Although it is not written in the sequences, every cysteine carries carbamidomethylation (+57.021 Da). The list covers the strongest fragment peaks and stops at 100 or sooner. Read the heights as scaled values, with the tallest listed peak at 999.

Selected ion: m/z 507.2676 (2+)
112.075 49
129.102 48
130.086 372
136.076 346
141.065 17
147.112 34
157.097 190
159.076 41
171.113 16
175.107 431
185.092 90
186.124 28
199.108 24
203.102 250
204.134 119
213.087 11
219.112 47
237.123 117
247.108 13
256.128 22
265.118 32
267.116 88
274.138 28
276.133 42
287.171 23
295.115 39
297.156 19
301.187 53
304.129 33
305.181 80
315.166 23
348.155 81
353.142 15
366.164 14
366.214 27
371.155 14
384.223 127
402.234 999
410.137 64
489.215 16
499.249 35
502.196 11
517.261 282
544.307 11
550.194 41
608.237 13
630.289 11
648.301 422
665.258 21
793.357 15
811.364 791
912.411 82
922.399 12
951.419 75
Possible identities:
1) DPSAVSGVPGK - fairly confident
PTMs: none | Elemental formula: C43H72N12O16 | Theoretical neutral mass: 1012.5189 Da | Error: +1.7 ppm | Share of listed intensity explained: 13% | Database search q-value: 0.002 | Observed mass: 1012.521 Da
Ions assigned:
130.086 y1-NH3
204.134 y2
185.092 a2
301.187 y3
129.102 y1-H2O
147.112 y1
186.124 y2-H2O
353.142 b4-H2O
371.155 b4
213.087 b2
544.307 y6

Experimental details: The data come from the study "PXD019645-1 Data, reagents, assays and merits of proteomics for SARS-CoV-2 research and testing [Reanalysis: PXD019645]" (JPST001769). Protein digestion was performed with trypsin. Data acquired on Orbitrap Fusion Lumos.